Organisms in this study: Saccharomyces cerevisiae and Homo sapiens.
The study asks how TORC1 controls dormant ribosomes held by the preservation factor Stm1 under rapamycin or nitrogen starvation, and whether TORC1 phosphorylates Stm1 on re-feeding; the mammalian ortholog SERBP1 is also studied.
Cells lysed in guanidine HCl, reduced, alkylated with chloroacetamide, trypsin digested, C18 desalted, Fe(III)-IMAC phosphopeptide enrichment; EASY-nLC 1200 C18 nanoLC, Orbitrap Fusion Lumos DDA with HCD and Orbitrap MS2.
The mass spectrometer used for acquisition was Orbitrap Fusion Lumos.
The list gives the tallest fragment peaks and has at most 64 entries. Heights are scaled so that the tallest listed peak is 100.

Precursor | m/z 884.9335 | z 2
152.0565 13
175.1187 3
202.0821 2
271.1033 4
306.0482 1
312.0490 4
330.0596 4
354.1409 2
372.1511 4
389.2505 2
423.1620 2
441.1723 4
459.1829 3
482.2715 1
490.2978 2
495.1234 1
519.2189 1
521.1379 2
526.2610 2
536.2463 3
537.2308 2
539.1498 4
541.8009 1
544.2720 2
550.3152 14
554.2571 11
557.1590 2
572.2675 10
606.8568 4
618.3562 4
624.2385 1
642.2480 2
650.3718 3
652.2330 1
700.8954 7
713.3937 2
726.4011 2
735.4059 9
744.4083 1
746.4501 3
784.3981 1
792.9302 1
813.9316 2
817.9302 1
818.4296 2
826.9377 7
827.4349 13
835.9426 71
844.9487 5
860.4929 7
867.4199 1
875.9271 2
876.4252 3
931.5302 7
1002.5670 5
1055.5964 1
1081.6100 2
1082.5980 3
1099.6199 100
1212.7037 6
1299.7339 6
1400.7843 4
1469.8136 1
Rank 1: SNS[Phospho]TSLPAANKQTTIR (0.98)
PTMs: phosphorylation on S3 | Formula: C69H122N23O29P | Precursor error: +0.5 ppm | Bond coverage: 13 of 15 | Neutral mass: 1767.852 Da | Residues whose order the peaks leave open: S1-N2, T14-I15
Peak assignments: 175.12 y1; 202.08 b2; 271.10 b3-H3PO4; 372.15 b4-H3PO4; 389.25 y3; 459.18 b5-H3PO4; 482.27 int(PAANK); 490.30 y4; 539.15 b5-H2O; 541.80 y10-NH3++; 550.32 y10++; 557.16 b5; 572.27 b6-H3PO4; 606.86 y11++; 618.36 y5; 650.37 y12++; 652.23 b6-H2O; 700.90 y13++; 735.41 y14-H3PO4++; 746.45 y6; 784.40 y14++; 835.94 p-H3PO4++; 860.49 y7; 875.93 p-H2O++; 876.43 p-NH3++; 931.53 y8; 1002.57 y9; 1081.61 y10-H2O; 1082.60 y10-NH3; 1099.62 y10; 1212.70 y11; 1299.73 y12; 1400.78 y13; 1469.81 y14-H3PO4